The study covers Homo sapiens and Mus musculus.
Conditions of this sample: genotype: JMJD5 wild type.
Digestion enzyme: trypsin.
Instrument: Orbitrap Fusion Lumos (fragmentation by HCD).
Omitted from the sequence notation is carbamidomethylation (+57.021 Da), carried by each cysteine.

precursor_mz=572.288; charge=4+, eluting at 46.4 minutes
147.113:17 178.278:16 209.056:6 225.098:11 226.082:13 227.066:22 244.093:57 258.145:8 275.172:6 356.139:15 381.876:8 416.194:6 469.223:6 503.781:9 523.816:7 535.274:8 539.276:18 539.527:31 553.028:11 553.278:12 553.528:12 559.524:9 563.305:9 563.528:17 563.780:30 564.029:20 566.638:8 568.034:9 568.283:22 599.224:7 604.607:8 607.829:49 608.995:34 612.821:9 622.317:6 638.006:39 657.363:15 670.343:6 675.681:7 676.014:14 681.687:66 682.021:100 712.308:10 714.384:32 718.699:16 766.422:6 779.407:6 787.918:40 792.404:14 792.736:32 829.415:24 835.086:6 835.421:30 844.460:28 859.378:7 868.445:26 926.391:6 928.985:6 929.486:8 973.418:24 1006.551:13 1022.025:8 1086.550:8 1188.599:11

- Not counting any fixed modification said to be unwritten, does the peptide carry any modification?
  No, nothing to report.

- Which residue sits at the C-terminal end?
  Lysine, i.e. K.

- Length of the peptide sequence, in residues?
  It contains 19 residues.

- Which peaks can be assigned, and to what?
  y1 +K 147.11
y2 +Q 275.17
y8 1006.55
y8^2 503.78
y9^3 +H 381.88
y10^2 +A 607.83
y11^2 +V 657.36
y12^2 +N 714.38
y13^2 +F 787.92
y14^2 +L 844.46
y14^3 563.31
y15^3 +H 609.00
y16^3 +S 638.01
y17^2 +M 1022.03
y17^3 681.69
b2 +DQ 244.09
b5 +MSH 599.22
b6 +L 712.31
b7 +F 859.38
b8 +N 973.42
y2-NH3 258.15
y13-NH3^2 779.41
b2-H2O 226.08
b2-NH3 227.07
parent-NH3^4 568.03
int SH 225.10
int MSH 356.14
int MSHL 469.22
parent-NH3^4 isotope 568.28
y17^3 isotope 682.02

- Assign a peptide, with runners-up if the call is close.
  DQMSHLFNVAHTLRMMVQK
Confidence in the match: near certain

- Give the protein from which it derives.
  Multifunctional protein CAD (CAD, P27708, Homo sapiens), residues 1935 to 1953; number of other genes with the same peptide: 1.

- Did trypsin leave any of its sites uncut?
  Yes, 1; the enzyme did not cut after R14.

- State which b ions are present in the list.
  b2, b5, b6, b7 and b8.